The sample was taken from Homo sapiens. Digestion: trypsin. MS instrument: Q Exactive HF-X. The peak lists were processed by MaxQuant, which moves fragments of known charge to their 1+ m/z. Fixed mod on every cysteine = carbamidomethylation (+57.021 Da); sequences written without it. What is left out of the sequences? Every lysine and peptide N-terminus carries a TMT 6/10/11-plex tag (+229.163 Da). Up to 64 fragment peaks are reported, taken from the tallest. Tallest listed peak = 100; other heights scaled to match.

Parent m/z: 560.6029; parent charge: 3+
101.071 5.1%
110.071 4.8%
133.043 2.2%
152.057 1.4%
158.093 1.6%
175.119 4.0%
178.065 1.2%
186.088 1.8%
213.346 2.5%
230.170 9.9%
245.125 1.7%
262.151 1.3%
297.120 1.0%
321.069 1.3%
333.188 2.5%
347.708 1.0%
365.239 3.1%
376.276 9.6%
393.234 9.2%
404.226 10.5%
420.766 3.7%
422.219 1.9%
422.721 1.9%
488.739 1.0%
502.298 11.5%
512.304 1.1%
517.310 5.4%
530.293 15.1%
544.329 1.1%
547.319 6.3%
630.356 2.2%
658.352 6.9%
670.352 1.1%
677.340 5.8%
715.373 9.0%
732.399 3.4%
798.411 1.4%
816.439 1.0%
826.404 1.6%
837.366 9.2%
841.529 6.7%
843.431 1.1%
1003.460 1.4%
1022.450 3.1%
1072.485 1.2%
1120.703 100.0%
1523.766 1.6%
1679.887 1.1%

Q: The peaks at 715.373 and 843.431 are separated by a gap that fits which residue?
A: Subtraction gives 128.058, which matches the residue mass of glutamine (Q) (128.059).

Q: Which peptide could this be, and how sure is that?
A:
#1 YHQGQCCIAASR | near certain

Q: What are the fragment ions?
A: 175.119 = y_1, 262.151 = y_2, 333.188 = y_3, 404.226 = y_4, 517.310 = y_5, 677.340 = y_6, 837.366 = y_7, 1022.450 = y_9, 393.234 = b_1, 530.293 = b_2, 658.352 = b_3, 715.373 = b_4, 843.431 = b_5, 422.219 = b_5^2, 1003.460 = b_6, 158.093 = y_1-NH3, 245.125 = y_2-NH3, 826.404 = b_5-NH3, 365.239 = a_1, 502.298 = a_2, 630.356 = a_3, 101.071 = imm(Q), 110.071 = imm(H), 133.043 = imm(C(cam)), 230.170 = tag ion, 422.721 = b_5^2 isotope

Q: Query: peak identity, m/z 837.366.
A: That's y_7 at m/z 837.366, in other words the last 7 residues (CCIAASR), charge 1+.

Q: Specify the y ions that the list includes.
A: y1, y2, y3, y4, y5, y6, y7 and y9.